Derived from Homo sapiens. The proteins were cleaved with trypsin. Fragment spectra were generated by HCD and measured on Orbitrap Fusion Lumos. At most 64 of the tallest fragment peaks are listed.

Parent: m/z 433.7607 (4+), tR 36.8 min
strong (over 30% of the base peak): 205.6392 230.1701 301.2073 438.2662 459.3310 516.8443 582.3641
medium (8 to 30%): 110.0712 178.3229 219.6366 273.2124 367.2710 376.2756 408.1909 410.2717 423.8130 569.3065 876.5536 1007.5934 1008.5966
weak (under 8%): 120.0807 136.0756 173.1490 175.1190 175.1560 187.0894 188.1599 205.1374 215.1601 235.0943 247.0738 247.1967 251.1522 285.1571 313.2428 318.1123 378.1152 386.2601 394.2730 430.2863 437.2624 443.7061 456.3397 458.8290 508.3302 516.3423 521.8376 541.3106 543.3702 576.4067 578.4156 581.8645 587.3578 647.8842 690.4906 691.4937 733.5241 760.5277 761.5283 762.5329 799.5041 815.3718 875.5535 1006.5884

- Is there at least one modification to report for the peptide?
  Yes, this peptide has a TMT 6/10/11-plex tag on the N-terminus, deamidation on N5, a TMT 6/10/11-plex tag on K8 and a TMT 6/10/11-plex tag on K9.

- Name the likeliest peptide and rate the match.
  - [TMT6plex]-AHMMN[Deamidated]AIK[TMT6plex]K[TMT6plex] - 0.99

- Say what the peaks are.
  110.0712  imm. H
219.6366  b2^2
230.1701  intact tag
247.0738  int MN[Deamidated]
273.2124  a1
285.1571  b3^2
301.2073  b1
318.1123  int MN[Deamidated]A
367.2710  y2^2
376.2756  y1
378.1152  int MMN[Deamidated]
408.1909  b5^2
410.2717  a2
423.8130  y3^2
438.2662  b2
443.7061  b6^2
459.3310  y4^2
508.3302  y5-NH3^2
516.8443  y5^2
541.3106  a3
569.3065  b3
582.3641  y6^2
647.8842  y7^2
815.3718  b5

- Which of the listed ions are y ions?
  y1, y2, y3, y4, y5, y6 and y7.